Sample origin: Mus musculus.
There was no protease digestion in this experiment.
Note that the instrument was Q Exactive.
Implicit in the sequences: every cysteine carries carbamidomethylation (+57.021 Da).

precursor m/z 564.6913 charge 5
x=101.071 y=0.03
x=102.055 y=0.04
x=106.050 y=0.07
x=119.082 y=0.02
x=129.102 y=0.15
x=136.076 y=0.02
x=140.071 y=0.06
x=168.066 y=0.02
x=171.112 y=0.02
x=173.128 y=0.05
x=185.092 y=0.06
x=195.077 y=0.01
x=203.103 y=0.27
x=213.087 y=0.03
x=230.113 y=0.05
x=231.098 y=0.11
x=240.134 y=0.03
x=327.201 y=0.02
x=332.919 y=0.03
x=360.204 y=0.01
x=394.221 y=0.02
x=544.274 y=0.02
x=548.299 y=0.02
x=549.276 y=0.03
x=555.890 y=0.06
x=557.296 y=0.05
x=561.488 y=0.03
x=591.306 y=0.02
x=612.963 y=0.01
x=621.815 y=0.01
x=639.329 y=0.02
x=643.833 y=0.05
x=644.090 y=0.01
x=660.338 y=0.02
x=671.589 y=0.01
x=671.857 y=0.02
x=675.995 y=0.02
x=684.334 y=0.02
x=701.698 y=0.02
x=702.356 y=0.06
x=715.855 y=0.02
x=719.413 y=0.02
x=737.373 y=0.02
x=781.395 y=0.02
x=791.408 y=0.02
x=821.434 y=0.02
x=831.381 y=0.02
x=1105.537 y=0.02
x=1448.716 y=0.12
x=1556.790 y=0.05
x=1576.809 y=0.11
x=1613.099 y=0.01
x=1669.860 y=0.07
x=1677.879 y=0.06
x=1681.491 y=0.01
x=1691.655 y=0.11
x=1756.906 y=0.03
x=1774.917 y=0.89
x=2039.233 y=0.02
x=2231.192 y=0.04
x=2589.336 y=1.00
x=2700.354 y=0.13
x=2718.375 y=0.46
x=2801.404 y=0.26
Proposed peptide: TETQEKNTLPTKETIEQEKRSEIS 99%
Mods: none
Elemental formula: C117H199N33O47
Calculated monoisotopic mass: 2818.4196 Da
Mass error: +0.2 ppm
Bond coverage: 14 of 23
Protein: Thymosin beta-10 (Tmsb10, Q6ZWY8)
Organism: Mus musculus
Precursor neutral mass: 2818.420 Da
Order not shown by the fragments: T3-E5, T8-L9, T14-I15, E16-E18, R20-I23
Peak annotations:
x=101.071 y=0.03 = Q immonium
x=102.055 y=0.04 = E immonium
x=106.050 y=0.07 = y_1
x=119.082 y=0.02 = ?
x=129.102 y=0.15 = ?
x=136.076 y=0.02 = ?
x=140.071 y=0.06 = ?
x=168.066 y=0.02 = ?
x=171.112 y=0.02 = ?
x=173.128 y=0.05 = ?
x=185.092 y=0.06 = ?
x=195.077 y=0.01 = ?
x=203.103 y=0.27 = a_2
x=213.087 y=0.03 = b_2-H2O
x=230.113 y=0.05 = internal TQ
x=231.098 y=0.11 = b_2
x=240.134 y=0.03 = ?
x=327.201 y=0.02 = internal PTK
x=332.919 y=0.03 = ?
x=360.204 y=0.01 = y_6(2+)
x=394.221 y=0.02 = ?
x=544.274 y=0.02 = y_9-H2O(2+)
x=548.299 y=0.02 = ?
x=549.276 y=0.03 = ?
x=555.890 y=0.06 = ?
x=557.296 y=0.05 = ?
x=561.488 y=0.03 = ?
x=591.306 y=0.02 = y_5
x=612.963 y=0.01 = ?
x=621.815 y=0.01 = ?
x=639.329 y=0.02 = ?
x=643.833 y=0.05 = ?
x=644.090 y=0.01 = ?
x=660.338 y=0.02 = y_11(2+)
x=671.589 y=0.01 = ?
x=671.857 y=0.02 = ?
x=675.995 y=0.02 = ?
x=684.334 y=0.02 = ?
x=701.698 y=0.02 = y_18(3+)
x=702.356 y=0.06 = ?
x=715.855 y=0.02 = y_12-H2O(2+)
x=719.413 y=0.02 = y_6
x=737.373 y=0.02 = ?
x=781.395 y=0.02 = ?
x=791.408 y=0.02 = ?
x=821.434 y=0.02 = ?
x=831.381 y=0.02 = b_7
x=1105.537 y=0.02 = y_9
x=1448.716 y=0.12 = y_12
x=1556.790 y=0.05 = ?
x=1576.809 y=0.11 = y_13
x=1613.099 y=0.01 = ?
x=1669.860 y=0.07 = ?
x=1677.879 y=0.06 = y_14
x=1681.491 y=0.01 = ?
x=1691.655 y=0.11 = ?
x=1756.906 y=0.03 = y_15-H2O
x=1774.917 y=0.89 = y_15
x=2039.233 y=0.02 = ?
x=2231.192 y=0.04 = y_19
x=2589.336 y=1.00 = y_22
x=2700.354 y=0.13 = y_23-H2O
x=2718.375 y=0.46 = y_23
x=2801.404 y=0.26 = ?